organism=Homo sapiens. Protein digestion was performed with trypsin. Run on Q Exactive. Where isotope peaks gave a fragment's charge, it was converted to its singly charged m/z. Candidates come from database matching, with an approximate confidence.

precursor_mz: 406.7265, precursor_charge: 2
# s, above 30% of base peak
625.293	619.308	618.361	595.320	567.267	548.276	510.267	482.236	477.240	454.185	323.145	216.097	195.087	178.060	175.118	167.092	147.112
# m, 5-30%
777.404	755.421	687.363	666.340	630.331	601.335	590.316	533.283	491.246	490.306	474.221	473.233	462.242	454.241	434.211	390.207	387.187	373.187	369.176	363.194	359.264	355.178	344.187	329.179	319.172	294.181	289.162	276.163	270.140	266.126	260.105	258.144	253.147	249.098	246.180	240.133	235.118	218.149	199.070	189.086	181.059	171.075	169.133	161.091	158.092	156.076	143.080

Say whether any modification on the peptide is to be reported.
No, none.

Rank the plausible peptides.
GHQMLVK
Match probability: 0.99

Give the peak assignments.
y1 (147.112); y2 (246.180); y3 (359.264); y4 (490.306); y5 (618.361); y6 (755.421); b2 (195.087); b3 (323.145); b4 (454.185); b5 (567.267); b6 (666.340); y5-NH3 (601.335); a2 (167.092); int QML (373.187)

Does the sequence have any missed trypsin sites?
Missed sites: 0.

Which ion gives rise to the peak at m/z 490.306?
Identity of m/z 490.306: y4 - the last 4 residues (MLVK), charge 1+.

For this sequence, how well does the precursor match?
The calculated m/z is 406.7260, so the error is +1.2 ppm.

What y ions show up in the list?
y1, y2, y3, y4, y5 and y6.